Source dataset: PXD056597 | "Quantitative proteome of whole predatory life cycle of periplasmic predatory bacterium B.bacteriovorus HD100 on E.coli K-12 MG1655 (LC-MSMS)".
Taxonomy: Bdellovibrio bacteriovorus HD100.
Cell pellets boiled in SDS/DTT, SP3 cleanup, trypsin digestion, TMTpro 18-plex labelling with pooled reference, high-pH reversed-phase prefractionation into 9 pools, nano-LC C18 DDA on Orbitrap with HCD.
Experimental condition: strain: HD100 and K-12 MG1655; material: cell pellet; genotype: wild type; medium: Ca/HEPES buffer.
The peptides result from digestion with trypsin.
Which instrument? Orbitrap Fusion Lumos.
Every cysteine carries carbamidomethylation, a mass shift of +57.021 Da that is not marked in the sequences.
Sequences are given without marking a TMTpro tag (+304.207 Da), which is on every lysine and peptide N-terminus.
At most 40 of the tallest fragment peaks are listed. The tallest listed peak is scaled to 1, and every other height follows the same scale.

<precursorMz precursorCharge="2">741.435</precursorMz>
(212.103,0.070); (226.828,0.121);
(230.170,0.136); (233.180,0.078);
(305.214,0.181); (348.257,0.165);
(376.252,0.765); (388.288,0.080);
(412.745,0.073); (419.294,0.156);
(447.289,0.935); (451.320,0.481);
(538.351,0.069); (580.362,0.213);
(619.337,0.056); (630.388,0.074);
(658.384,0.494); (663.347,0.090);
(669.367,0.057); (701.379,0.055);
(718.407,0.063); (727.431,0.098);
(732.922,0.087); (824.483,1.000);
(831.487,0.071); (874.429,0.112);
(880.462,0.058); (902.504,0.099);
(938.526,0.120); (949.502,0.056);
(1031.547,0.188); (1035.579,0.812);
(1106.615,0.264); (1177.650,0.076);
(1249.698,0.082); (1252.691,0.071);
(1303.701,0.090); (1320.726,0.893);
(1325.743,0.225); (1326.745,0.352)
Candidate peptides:
#1 AAPNPFEK, probability 99%
Monoisotopic mass: 1480.8535 Da | Explained intensity: 68% | From protein: Iron-sulfur cluster carrier protein (mrp, Q6MNU8) | Protein's organism: Bdellovibrio bacteriovorus | Precursor neutral mass: 1480.855 Da
Fragment matches: [(824.483, "y4"), (447.289, "b2"), (1035.579, "y6"), (376.252, "b1"), (658.384, "b4"), (451.320, "y1"), (1106.615, "y7"), (580.362, "y2"), (1031.547, "b7"), (305.214, "intact tag"), (348.257, "a1"), (419.294, "a2"), (938.526, "y5"), (902.504, "b6"), (727.431, "y3"), (732.922, "parent-NH3++"), (630.388, "a4"), (412.745, "y4++"), (212.103, "internal PN")]